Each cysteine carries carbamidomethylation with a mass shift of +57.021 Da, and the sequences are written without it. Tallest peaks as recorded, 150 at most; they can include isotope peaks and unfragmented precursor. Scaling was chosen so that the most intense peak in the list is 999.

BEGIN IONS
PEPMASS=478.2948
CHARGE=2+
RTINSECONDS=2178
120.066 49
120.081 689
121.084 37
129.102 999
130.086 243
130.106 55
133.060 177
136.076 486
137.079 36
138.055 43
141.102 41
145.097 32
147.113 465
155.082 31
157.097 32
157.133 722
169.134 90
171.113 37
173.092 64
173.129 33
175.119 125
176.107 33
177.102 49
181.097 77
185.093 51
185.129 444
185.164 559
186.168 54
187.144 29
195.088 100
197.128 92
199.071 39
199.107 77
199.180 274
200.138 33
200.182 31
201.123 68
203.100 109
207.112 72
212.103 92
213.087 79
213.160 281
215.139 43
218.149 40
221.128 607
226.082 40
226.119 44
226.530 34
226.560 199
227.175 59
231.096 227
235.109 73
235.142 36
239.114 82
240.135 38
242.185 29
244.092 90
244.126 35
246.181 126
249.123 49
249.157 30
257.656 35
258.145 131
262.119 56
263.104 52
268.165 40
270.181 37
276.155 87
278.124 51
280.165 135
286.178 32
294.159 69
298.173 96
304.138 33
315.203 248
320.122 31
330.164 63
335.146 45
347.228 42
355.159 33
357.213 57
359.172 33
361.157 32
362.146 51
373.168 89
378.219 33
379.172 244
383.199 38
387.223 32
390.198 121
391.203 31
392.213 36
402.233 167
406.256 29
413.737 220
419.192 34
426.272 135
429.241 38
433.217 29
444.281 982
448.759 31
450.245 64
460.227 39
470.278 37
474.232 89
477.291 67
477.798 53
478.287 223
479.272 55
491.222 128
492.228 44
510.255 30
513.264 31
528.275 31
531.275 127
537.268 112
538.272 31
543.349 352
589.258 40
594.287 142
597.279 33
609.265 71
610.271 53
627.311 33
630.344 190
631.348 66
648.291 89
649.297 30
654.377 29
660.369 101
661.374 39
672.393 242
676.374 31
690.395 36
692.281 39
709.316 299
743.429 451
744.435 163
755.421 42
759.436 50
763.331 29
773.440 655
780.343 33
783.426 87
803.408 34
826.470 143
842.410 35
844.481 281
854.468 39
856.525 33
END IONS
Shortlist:
* VIIVESPAK, confident
Mods: none; Chemical formula: C44H78N10O13; Calculated monoisotopic mass: 954.5750 Da; Error: +0.1 ppm; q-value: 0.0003; Protein match: DNA topoisomerase 1 (topA, H9UCV5); Position in protein: 38-46
Assignments: 129.102 (y1-H2O); 130.086 (y1-NH3); 130.106 (y1-H2O 13C); 147.113 (y1); 185.164 (a2); 186.168 (a2 13C); 200.138 (y2-H2O); 201.123 (y2-NH3); 213.160 (b2); 218.149 (y2); 298.173 (y3-NH3); 315.203 (y3); 402.233 (y4); 513.264 (y5-H2O); 531.275 (y5); 630.344 (y6); 631.348 (y6 13C); 743.429 (y7); 744.435 (y7 13C)
Further peaks fit a co-eluting peptide: LATEVPTVK, 2+, precursor 479.28. Ions: 185.129 (b2); 246.181 (y2); 286.178 (b3); 347.228 (y3); 444.281 (y4); 543.349 (y5); 672.393 (y6); 773.440 (y7); 844.481 (y8)

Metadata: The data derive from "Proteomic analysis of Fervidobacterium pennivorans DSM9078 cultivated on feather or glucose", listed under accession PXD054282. The origin of the sample is Fervidobacterium pennivorans DSM 9078. Experimental condition: strain: DSM 9078; genome: CP003260. The digest was prepared with trypsin. The instrument was Orbitrap Exploris 480.